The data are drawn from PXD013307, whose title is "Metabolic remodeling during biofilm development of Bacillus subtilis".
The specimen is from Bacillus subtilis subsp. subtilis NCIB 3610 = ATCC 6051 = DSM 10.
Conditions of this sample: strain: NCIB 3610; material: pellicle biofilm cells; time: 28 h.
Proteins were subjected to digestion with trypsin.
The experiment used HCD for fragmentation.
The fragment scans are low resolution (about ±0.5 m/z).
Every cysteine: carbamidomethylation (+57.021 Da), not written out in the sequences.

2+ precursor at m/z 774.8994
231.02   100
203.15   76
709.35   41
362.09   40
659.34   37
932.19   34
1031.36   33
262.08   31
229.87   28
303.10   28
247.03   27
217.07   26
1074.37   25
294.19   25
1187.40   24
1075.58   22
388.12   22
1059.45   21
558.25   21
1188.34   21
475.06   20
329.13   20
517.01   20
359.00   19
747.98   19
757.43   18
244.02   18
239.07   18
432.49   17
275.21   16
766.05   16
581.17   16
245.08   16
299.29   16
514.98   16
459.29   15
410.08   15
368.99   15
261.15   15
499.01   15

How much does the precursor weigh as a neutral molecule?
Evaluating 2 × (m/z − 1.00728) gives 1547.784 Da.

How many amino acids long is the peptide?
13 residues in total.

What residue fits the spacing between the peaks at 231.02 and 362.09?
Observed difference: 131.07. Matching residue: methionine (M). Residue mass: 131.04.

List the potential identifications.
MVMINNNNTELKK
Probability correct: 99%
Lower-ranked matches: none

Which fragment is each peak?
a2 203.15
b2 231.02
y2 275.21
b3 362.09
y3 388.12
b4 475.06
y4 517.01
y12^2+ 709.35
parent-H2O^2+ 766.05
y9 1074.37
y10 1187.40
y10 M+1 1188.34

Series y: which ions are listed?
y2, y3, y4, y9, y10 and y12.

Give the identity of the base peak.
Identity of m/z 231.02: b2 - the first 2 residues (MV), charge 1+.